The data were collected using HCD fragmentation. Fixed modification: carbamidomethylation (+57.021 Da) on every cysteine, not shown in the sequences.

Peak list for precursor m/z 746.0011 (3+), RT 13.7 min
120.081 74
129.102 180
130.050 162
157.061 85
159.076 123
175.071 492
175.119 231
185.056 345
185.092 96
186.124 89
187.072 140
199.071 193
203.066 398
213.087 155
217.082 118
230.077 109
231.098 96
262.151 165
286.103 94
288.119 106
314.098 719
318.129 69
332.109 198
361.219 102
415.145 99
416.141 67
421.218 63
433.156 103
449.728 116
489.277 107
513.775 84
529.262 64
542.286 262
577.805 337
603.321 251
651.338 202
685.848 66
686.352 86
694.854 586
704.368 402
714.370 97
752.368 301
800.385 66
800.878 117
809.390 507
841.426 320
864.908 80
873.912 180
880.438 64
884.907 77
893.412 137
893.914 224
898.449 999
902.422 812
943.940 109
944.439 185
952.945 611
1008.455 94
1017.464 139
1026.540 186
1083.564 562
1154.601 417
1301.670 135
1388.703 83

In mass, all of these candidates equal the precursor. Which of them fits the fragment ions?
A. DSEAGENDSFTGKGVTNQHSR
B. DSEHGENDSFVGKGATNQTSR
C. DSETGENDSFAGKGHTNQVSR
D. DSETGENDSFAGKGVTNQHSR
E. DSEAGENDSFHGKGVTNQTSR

C, i.e. DSETGENDSFAGKGHTNQVSR.

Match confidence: confident, 99%
Annotated peaks: 120.081 immonium F, 159.076 internal TG, 175.071 a2, 175.119 y1, 185.056 b2-H2O, 186.124 internal GK, 187.072 internal GE, 199.071 internal SE-H2O, 203.066 b2, 213.087 internal ET-H2O, 217.082 internal SE, 230.077 internal ND, 231.098 internal ET, 262.151 y2, 288.119 internal ETG, 314.098 b3-H2O, 318.129 internal SET, 332.109 b3, 361.219 y3, 415.145 b4-H2O, 416.141 internal GEND, 421.218 y7^2+, 433.156 b4, 449.728 y8^2+, 489.277 y4, 513.775 y9^2+, 542.286 y10^2+, 577.805 y11^2+, 603.321 y5, 651.338 y12^2+, 685.848 y13-H2O^2+, 686.352 y6-H2O, 694.854 y13^2+, 704.368 y6, 752.368 y14^2+, 800.385 y15-H2O^2+, 800.878 y15-NH3^2+, 809.390 y15^2+, 841.426 y7, 864.908 y16-H2O^2+, 873.912 y16^2+, 880.438 y8-H2O, 893.412 y17-H2O^2+, 893.914 y17-NH3^2+, 898.449 y8, 902.422 y17^2+, 943.940 y18-H2O^2+, 944.439 y18-NH3^2+, 952.945 y18^2+, 1008.455 y19-H2O^2+, 1017.464 y19^2+, 1026.540 y9, 1083.564 y10, 1154.601 y11, 1301.670 y12, 1388.703 y13